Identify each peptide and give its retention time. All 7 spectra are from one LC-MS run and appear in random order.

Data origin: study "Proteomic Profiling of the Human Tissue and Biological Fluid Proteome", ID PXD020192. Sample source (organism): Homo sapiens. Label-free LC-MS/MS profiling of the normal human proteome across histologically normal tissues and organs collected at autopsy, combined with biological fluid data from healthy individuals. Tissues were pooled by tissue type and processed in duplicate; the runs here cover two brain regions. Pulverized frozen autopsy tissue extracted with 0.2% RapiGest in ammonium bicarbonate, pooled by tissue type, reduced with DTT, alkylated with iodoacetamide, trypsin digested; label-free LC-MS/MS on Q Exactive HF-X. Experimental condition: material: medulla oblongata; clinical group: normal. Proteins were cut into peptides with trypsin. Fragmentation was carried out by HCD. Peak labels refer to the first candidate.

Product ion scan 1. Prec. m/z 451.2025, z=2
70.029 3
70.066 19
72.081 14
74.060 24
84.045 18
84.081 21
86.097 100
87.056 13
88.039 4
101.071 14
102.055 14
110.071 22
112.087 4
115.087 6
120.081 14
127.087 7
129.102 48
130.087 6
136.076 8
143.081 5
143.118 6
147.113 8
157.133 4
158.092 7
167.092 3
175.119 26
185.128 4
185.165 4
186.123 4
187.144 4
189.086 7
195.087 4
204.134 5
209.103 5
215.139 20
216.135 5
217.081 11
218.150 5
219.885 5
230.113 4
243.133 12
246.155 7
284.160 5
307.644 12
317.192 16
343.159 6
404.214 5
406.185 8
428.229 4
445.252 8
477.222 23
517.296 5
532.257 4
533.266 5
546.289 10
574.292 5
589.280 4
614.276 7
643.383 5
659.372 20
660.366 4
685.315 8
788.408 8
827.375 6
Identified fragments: {"175.119": "y1 +R", "406.185": "y3 +AC[Carbamidomethyl]", "477.222": "y4 +A", "614.276": "y5 +H", "307.644": "y5^2", "685.315": "y6 +A", "343.159": "y6^2", "217.081": "b2 +SE", "158.092": "y1-17", "189.086": "a2", "84.045": "immonium E-18", "102.055": "immonium E", "110.071": "immonium H", "112.087": "immonium R-17"}
Proposed sequence: SEAHAAC[Carbamidomethyl]R (0.98)
Recorded at 25.7 min

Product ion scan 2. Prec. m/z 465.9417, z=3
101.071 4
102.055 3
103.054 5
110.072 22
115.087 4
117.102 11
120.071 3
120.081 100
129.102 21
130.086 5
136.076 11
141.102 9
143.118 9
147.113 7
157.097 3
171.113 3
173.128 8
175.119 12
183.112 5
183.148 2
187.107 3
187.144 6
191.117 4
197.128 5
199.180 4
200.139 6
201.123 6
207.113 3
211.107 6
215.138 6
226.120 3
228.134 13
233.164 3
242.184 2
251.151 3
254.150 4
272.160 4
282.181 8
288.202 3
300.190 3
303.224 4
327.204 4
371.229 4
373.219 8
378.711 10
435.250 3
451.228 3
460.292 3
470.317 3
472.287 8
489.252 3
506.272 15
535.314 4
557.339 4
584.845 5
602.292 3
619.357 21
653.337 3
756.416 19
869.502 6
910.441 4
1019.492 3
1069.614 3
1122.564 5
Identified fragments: {"175.119": "y1 +R", "373.219": "y3 +PT", "472.287": "y4 +V", "619.357": "y5 +F", "756.416": "y6 +H", "378.711": "y6^2", "869.502": "y7 +L", "435.250": "y7^2", "1069.614": "y9 +SL", "535.314": "y9^2", "584.845": "y10^2 +V", "228.134": "b2 +VQ", "327.204": "b3 +V", "211.107": "b2-17", "200.139": "a2", "173.128": "int(SL-28)", "183.112": "int(SL-18)", "187.107": "int(VS)", "197.128": "int(VP)", "201.123": "int(SL)", "251.151": "int(LH)", "282.181": "int(VSL-18)", "300.190": "int(VSL)", "101.071": "immonium Q", "110.072": "immonium H", "120.081": "immonium F"}
Proposed sequence: VQVSLLHFVPTR (0.99)
Recorded at 67.3 min

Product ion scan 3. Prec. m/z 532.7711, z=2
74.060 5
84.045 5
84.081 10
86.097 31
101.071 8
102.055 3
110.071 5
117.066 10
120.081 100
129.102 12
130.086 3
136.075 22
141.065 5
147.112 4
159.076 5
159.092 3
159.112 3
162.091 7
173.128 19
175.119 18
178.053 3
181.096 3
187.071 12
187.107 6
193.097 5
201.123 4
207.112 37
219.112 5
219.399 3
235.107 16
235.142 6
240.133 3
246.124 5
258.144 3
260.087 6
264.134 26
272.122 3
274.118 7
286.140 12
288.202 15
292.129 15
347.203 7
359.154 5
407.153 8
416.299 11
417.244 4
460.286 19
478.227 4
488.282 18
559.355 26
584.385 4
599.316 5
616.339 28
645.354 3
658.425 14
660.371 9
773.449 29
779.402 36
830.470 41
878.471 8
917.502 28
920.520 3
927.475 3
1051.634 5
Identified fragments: {"175.119": "y1 +R", "288.202": "y2 +L", "417.244": "y3 +E", "488.282": "y4 +A", "616.339": "y5 +Q", "779.402": "y6 +Y", "878.471": "y7 +V", "187.071": "b2 +AD", "286.140": "b3 +V", "599.316": "y5-17", "159.076": "a2", "258.144": "a3", "84.045": "immonium E-18", "86.097": "immonium L/I", "101.071": "immonium Q", "102.055": "immonium E", "136.075": "immonium Y"}
Proposed sequence: ADVYQAELR (0.99)
Recorded at 43.0 min

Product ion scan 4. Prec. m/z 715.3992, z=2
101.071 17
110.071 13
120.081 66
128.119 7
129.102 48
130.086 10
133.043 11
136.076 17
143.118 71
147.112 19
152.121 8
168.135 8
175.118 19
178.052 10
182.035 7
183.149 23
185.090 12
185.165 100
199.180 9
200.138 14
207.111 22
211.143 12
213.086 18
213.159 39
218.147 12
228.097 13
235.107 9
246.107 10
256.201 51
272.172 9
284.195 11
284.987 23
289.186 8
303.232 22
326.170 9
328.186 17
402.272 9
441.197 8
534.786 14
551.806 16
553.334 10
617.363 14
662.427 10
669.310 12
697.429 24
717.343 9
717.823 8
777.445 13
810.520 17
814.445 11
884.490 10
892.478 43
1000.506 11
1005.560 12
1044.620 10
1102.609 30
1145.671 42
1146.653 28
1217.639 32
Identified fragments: {"147.112": "y1 +K", "218.147": "y2 +A", "289.186": "y3 +A", "402.272": "y4 +L", "662.427": "y6 +LF", "777.445": "y7 +D", "892.478": "y8 +D", "1005.560": "y9 +I", "1102.609": "y10 +P", "551.806": "y10^2", "1217.639": "y11 +D", "213.159": "b2 +LV", "328.186": "b3 +D", "129.102": "y1-18", "130.086": "y1-17", "200.138": "y2-18", "185.165": "a2", "326.170": "int(DPI)", "441.197": "int(DPID)", "120.081": "immonium F"}
Proposed sequence: LVDPIDDLFLAAK (0.99)
Recorded at 95.3 min

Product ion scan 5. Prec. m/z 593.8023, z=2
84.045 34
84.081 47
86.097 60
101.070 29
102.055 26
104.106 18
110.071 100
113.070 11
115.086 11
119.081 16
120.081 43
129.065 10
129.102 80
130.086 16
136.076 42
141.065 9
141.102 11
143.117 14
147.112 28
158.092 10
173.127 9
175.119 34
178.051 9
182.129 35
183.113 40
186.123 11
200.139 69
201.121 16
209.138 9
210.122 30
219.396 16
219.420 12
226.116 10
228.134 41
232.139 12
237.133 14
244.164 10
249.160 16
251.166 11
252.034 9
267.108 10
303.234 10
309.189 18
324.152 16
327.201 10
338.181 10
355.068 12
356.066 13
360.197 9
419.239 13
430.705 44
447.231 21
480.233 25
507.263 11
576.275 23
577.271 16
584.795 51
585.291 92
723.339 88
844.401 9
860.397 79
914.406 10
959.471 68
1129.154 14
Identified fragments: {"175.119": "y1 +R", "232.139": "y2 +G", "360.197": "y3 +Q", "507.263": "y4 +F", "723.339": "y6 +ES", "860.397": "y7 +H", "430.705": "y7^2", "959.471": "y8 +V", "480.233": "y8^2", "228.134": "b2 +QV", "327.201": "b3 +V", "158.092": "y1-17", "577.271": "y5-17", "210.122": "b2-18", "309.189": "b3-18", "447.231": "b4-17", "576.275": "b5-17", "101.070": "a1", "200.139": "a2", "584.795": "precursor-18^2", "585.291": "precursor-17^2", "209.138": "int(VH-28)", "237.133": "int(VH)", "267.108": "int(HE)", "84.045": "immonium E-18", "102.055": "immonium E", "110.071": "immonium H", "120.081": "immonium F"}
Proposed sequence: QVVHESFQGR (0.99)
Recorded at 23.0 min

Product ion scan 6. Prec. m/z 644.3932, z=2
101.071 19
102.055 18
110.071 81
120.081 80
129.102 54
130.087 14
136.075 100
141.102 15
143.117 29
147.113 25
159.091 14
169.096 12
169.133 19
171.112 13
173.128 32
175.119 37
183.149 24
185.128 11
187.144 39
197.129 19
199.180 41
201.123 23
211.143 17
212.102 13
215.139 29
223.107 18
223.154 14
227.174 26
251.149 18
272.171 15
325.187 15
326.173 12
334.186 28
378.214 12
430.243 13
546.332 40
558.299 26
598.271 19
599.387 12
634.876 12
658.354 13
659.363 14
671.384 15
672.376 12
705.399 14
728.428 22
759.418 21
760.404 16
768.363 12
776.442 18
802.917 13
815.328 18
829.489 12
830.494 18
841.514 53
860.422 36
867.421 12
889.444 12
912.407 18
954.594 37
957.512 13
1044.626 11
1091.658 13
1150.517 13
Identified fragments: {"175.119": "y1 +R", "272.171": "y2 +P", "599.387": "y5 +TLL", "728.428": "y6 +E", "841.514": "y7 +L", "954.594": "y8 +L", "1091.658": "y9 +H", "546.332": "y9^2", "197.129": "b2 +PV", "334.186": "b3 +H", "671.384": "b6-18", "169.133": "a2", "102.055": "immonium E", "110.071": "immonium H"}
Proposed sequence: PVHLLETLLPR (0.99)
Recorded at 71.6 min

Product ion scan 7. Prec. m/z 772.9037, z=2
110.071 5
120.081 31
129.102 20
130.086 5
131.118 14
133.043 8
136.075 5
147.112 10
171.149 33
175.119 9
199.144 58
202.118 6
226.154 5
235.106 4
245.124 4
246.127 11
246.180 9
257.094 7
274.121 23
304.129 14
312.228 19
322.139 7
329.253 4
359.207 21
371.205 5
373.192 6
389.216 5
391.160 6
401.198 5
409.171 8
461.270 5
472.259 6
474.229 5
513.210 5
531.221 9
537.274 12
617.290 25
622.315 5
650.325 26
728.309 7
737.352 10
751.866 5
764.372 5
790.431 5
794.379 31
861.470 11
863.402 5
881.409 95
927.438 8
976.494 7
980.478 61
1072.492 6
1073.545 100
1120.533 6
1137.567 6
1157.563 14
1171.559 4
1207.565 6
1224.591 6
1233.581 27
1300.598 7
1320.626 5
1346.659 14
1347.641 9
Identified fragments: {"147.112": "y1 +K", "461.270": "y4 +DAK", "790.431": "y7 +SLE", "861.470": "y8 +A", "976.494": "y9 +D", "1073.545": "y10 +P", "537.274": "y10^2", "1233.581": "y11 +C[Carbamidomethyl]", "617.290": "y11^2", "1346.659": "y12 +I", "199.144": "b2 +VV", "312.228": "b3 +I", "472.259": "b4 +C[Carbamidomethyl]", "129.102": "y1-18", "130.086": "y1-17", "171.149": "a2", "373.192": "int(VIC[Carbamidomethyl])", "133.043": "immonium C(cam)"}
Proposed sequence: VVIC[Carbamidomethyl]PDASLEDAKK (0.99)
Recorded at 39.1 min